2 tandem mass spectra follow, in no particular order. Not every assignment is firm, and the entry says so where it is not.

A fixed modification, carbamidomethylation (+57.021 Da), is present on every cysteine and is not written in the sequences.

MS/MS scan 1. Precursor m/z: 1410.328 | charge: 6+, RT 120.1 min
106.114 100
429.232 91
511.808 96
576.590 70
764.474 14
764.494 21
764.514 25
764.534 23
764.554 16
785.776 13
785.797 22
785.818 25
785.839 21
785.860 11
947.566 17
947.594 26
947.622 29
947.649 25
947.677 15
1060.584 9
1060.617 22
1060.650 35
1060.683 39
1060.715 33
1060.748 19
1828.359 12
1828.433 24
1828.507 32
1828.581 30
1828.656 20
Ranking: no reliable match

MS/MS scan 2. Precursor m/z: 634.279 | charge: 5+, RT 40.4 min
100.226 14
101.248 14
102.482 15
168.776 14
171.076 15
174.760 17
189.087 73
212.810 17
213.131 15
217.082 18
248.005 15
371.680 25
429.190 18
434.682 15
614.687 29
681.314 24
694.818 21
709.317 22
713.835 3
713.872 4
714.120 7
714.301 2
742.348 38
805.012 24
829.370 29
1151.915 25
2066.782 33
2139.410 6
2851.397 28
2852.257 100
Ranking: no reliable match

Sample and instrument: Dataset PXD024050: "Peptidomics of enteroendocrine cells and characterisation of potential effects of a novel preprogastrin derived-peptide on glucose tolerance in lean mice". The sample comes from Mus musculus. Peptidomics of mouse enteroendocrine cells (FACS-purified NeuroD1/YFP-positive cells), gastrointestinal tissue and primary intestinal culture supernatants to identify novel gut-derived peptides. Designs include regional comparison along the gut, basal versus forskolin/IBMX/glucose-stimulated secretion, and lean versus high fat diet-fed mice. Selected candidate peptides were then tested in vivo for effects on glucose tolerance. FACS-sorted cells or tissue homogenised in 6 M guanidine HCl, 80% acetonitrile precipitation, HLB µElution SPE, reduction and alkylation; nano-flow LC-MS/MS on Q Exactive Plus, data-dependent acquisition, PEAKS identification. The peptides were not produced by a protease digestion step.